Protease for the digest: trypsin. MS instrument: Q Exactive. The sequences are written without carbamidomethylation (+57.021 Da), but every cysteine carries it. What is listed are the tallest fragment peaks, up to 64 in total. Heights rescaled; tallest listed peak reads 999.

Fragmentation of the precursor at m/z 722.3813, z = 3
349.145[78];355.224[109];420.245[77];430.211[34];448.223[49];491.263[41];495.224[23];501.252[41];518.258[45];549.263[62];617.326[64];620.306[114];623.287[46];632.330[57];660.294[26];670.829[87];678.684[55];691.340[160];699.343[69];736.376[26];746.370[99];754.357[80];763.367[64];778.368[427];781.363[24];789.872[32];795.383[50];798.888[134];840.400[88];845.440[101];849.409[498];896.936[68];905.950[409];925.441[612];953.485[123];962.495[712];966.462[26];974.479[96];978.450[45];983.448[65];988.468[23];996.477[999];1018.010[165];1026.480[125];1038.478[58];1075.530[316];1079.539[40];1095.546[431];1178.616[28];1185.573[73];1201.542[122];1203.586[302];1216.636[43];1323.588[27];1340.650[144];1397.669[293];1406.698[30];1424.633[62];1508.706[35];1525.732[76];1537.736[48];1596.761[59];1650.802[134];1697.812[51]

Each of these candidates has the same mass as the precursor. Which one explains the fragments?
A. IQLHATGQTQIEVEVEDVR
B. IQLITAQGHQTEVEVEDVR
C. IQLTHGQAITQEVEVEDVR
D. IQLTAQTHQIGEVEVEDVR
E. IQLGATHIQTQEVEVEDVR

IQLITAQGHQTEVEVEDVR, candidate B.

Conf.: 99%
Fragment annotation: y4 at 518.26; y5 at 617.33; y6 at 746.37; y7 at 845.44; y8 at 974.48; y9 at 1075.53; y10 at 1203.59; y11 at 1340.65; y11 2+ at 670.83; y12 at 1397.67; y12 2+ at 699.34; y13 at 1525.73; y13 2+ at 763.37; y14 at 1596.76; y14 2+ at 798.89; y15 at 1697.81; y15 2+ at 849.41; y16 2+ at 905.95; y17 2+ at 962.50; y10-H2O at 1185.57; y13-NH3 at 1508.71; y13-H2O 2+ at 754.36; y14-H2O 2+ at 789.87; y15-H2O 2+ at 840.40; y16-H2O 2+ at 896.94; y17-H2O 2+ at 953.49; y18-NH3 2+ at 1018.01
Likely co-fragmented peptide: GSGFVAFSAASEASR/2 at m/z 722.35, with b5 at 448.22; y5 at 549.26; y6 at 620.31; y7 at 691.34; y8 at 778.37; y9 at 925.44; y10 at 996.48; y11 at 1095.55